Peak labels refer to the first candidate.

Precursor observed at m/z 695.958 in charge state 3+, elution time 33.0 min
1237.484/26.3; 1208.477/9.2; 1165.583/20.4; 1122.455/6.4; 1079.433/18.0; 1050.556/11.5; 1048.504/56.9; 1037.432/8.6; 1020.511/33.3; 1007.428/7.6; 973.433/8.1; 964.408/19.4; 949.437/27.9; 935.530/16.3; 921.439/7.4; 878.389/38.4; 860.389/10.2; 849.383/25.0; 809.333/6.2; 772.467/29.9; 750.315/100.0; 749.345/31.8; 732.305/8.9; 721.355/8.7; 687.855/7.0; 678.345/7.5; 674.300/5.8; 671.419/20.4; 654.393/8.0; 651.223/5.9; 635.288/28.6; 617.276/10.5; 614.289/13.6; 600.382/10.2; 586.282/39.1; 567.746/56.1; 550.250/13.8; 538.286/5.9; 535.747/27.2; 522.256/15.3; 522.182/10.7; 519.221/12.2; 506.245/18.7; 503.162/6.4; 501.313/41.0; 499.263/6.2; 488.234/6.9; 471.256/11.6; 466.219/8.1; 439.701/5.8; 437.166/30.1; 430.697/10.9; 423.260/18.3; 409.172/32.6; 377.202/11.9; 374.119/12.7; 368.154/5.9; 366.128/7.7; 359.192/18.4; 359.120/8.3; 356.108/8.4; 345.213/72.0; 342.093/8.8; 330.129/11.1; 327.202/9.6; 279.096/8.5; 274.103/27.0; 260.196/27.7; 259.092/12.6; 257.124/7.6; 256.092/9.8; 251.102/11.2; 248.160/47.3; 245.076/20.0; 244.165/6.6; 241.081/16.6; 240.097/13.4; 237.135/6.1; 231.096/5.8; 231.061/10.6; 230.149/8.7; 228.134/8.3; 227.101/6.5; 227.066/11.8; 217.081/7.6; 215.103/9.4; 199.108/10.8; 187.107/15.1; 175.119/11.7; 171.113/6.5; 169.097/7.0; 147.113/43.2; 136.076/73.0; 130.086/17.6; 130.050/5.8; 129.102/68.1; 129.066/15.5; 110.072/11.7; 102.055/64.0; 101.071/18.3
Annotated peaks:
147.113,y1 +K
248.160,y2 +T
377.202,y3 +E
506.245,y4 +E
635.288,y5 +E
750.315,y6 +D
849.383,y7 +V
964.408,y8 +D
1079.433,y9 +D
1208.477,y10 +E
471.256,b5
586.282,b6 +D
749.345,b7 +Y
878.389,b8 +E
439.701,b8^2+
1007.428,b9 +E
1122.455,b10 +D
1237.484,b11 +D
129.102,y1-H2O
130.086,y1-NH3
230.149,y2-H2O
359.192,y3-H2O
488.234,y4-H2O
617.276,y5-H2O
732.305,y6-H2O
430.697,b8-H2O^2+
721.355,a7
228.134,VGA internal
330.129,DDV internal
356.108,EED-H2O internal
359.120,GADD internal
374.119,EED internal
503.162,DEEE internal
102.055,E immonium
136.076,Y immonium
Call: KVGADDYEEDDVDEEETK
Assignment confidence: 0.99
Mods: none; Chemical formula: C85H128N20O41; Monoisotopic mass: 2084.8546 Da; Share of listed intensity explained: 45%; Bond coverage: 13 of 17; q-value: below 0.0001; Measured neutral mass: 2084.852 Da; Order not fixed by the main ion series: K1-D5

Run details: The material is from Drosophila melanogaster. Protease used: trypsin. Setup: Q Exactive, HCD.